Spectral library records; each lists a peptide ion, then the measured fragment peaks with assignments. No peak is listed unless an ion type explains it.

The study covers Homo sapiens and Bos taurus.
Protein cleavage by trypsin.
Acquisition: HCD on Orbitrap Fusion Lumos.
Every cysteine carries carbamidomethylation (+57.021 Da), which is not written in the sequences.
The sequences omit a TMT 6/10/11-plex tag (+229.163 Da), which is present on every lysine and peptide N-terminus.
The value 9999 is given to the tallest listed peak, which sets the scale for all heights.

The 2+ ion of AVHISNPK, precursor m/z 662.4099
230.170	9999 = intact tag
473.328	5710 = y2
537.334	4410 = b3
400.275	3865 = b2
301.207	3335 = b1
376.275	3064 = y1
674.402	2700 = y4
372.280	1722 = a2
650.418	1358 = b4
509.339	1240 = a3
273.212	1214 = a1
787.486	1202 = y5
924.543	1114 = y6
737.451	902 = b5
851.491	807 = b6
587.370	686 = y3
823.497	519 = a6
251.150	446 = internal HI
452.224	414 = internal HISN
110.071	410 = Imm-H
Chance of being right: 99%

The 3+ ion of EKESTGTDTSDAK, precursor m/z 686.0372
230.170	9999 = intact tag
359.212	3254 = b1
447.312	2968 = y2
653.847	2205 = b8++
376.275	2099 = y1
750.419	1646 = y5
331.217	1101 = a1
805.400	835 = b11++
1306.688	747 = b8
865.446	720 = y6
587.334	695 = b7-H2O++
562.339	688 = y3
649.371	673 = y4
423.260	601 = b3++
Chance of being right: 99%